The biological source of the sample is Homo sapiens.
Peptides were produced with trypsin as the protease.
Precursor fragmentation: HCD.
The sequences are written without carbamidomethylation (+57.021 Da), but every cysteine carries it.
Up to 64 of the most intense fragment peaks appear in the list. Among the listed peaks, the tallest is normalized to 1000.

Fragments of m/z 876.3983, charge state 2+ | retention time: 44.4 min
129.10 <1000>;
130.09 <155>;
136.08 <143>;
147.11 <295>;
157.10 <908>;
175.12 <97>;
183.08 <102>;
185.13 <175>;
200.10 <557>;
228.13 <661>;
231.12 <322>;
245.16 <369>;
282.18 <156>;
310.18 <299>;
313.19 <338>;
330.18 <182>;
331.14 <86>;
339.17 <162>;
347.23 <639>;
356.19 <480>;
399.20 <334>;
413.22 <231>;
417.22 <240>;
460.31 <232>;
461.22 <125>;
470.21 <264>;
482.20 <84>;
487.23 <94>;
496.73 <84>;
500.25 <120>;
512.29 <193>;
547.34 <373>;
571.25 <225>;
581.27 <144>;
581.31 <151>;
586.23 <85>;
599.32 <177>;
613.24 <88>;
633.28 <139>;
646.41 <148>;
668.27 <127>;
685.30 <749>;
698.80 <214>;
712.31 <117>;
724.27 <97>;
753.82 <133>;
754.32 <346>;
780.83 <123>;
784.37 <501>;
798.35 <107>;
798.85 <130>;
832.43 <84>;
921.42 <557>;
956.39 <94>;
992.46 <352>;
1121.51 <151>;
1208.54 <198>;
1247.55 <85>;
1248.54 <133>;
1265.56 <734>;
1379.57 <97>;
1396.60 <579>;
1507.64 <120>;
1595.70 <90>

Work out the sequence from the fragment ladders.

Since the precursor at m/z 876.3983 has charge 2+, its neutral mass is 1750.782 Da.

y ions, from the C-terminus, starting at water plus a proton (19.018):
y1 147.11: +128.09 = K
y2 310.18: +163.07 = Y
y3 470.21: +160.03 = C(+57.02)
y4 571.25: +101.04 = T
y5 685.30: +114.05 = N
y6 784.37: +99.07 = V
y7 921.42: +137.05 = H
y8 992.46: +71.04 = A
y9 1121.51: +129.05 = E
y10 1208.54: +87.03 = S
y11 1265.56: +57.02 = G
y12 1396.60: +131.04 = M
y14 1595.70: +199.10 = a gap that fits A + Q (order open)
How far from the last y ion to MH+? 156.09 = a gap that fits R, or G + V (order open)

We read the b series from the N-terminus, starting from a proton (1.007):
b? 157.10: +156.09 = a gap that fits R, or G + V (order open)
b? 228.13: +71.03 = A
b? 356.19: +128.06 = Q
b? 487.23: +131.04 = M

Together the steps give (156.09 Da)AQMGSEAHVNTCYK, with each open stretch written as its mass.

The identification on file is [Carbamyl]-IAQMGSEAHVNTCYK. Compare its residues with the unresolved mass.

156.09 = [Carbamyl]-I (calculated 156.090)
Calculated mass 1750.777 Da; observed 1750.782 Da.

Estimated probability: 99%
Annotation:
y1 147.11
y2 310.18
y3 470.21
y4 571.25
y5 685.30
y6 784.37
y7 921.42
y7^2 461.22
y8 992.46
y8^2 496.73
y9 1121.51
y10 1208.54
y11 1265.56
y11^2 633.28
y12 1396.60
y12^2 698.80
y14 1595.70
y14^2 798.35
b1 157.10
b2 228.13
b3 356.19
b4 487.23
y1-NH3 130.09
y5-NH3 668.27
y11-H2O 1247.55
y11-NH3 1248.54
y12-NH3 1379.57
y13-NH3 1507.64
y13-H2O^2 753.82
y13-NH3^2 754.32
b3-NH3 339.17
a1 129.10
internal AQ 200.10
internal AQM 331.14
immonium Y 136.08
y14^2 iso1 798.85